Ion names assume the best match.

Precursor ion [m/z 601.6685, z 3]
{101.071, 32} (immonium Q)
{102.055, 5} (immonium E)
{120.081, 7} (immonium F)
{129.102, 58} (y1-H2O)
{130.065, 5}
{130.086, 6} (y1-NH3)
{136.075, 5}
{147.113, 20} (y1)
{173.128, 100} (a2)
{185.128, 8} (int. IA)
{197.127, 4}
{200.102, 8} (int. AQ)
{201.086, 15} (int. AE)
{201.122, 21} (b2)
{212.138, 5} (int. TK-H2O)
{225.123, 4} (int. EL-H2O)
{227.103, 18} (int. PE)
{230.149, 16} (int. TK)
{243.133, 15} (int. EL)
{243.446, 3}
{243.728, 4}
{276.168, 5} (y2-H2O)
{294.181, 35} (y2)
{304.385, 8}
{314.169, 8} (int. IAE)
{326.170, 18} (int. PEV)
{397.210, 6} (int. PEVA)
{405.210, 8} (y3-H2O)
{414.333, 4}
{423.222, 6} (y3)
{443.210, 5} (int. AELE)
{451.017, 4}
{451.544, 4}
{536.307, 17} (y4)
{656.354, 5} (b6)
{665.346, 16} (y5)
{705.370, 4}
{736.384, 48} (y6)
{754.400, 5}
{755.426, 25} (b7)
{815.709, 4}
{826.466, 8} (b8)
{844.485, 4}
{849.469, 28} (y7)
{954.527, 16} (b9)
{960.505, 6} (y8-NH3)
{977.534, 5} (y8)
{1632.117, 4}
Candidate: SLTKPEVAQIAELEFK (near certain, 99%)
Calculated monoisotopic mass: 1801.9826 Da | Mass error: +0.6 ppm | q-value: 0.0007 | Protein match: Glutathione transferase (PCOR1329_LOCUS39468, A0ABN9TJE8) | Location: 236-251 | Order taken from the database: S1-L2, T3-E6

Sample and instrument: The sample analysed here came from Prorocentrum donghaiense. Sample details: material: cells (field phytoplankton); setting: coastal sea, dinoflagellate bloom area; extract: tryptic peptides, high-pH reversed-phase fraction. Proteins were digested with trypsin. MS/MS on Q Exactive HF, fragmentation by HCD.